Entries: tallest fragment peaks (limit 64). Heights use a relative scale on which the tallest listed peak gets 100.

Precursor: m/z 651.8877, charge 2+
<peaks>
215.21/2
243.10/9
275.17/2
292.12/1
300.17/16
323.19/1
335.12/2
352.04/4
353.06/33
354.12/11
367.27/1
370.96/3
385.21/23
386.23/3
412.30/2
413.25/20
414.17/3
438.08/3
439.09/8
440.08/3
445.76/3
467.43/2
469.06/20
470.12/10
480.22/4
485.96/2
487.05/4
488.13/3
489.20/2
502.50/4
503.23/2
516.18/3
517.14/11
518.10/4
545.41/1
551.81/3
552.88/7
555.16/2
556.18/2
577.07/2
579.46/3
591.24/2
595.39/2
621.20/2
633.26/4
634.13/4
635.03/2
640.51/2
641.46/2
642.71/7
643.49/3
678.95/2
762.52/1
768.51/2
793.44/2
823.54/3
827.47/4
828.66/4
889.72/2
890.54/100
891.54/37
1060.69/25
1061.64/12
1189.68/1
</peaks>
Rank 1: IEGLPTLVFVSK (prob. 99%)
Calculated mass: 1301.7595 Da
Precursor error: +1.0 ppm
Intensity explained: 57%
Backbone bonds with an ion: 6 of 11
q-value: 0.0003
Protein match: Thioredoxin domain-containing protein (KP509_36G062900, A0A8T2QDT4)
Residues: 140-151
Protein's organism: Ceratopteris richardii
Neutral mass: 1301.761 Da
Residues whose order the peaks leave open: I1-E2, T6-L7, F9-K12
Ions assigned:
a2 215.21
b2 243.10
b3 300.17
a4 385.21
b4 413.25
b4+i 414.17
y8²⁺ 445.76
y4 480.22
y9²⁺ 502.50
y5 579.46
y7 793.44
b8 823.54
y8 890.54
y8+i 891.54
y10 1060.69
y10+i 1061.64

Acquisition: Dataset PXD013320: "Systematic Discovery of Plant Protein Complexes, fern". Organism(s): Ceratopteris richardii. Recorded for this sample: run type: fraction series; material: frond extract; extract: native extract, size exclusion chromatography. The proteins underwent trypsin digestion. Measured on Orbitrap Fusion. Expect fragment mass errors of up to 0.5 m/z.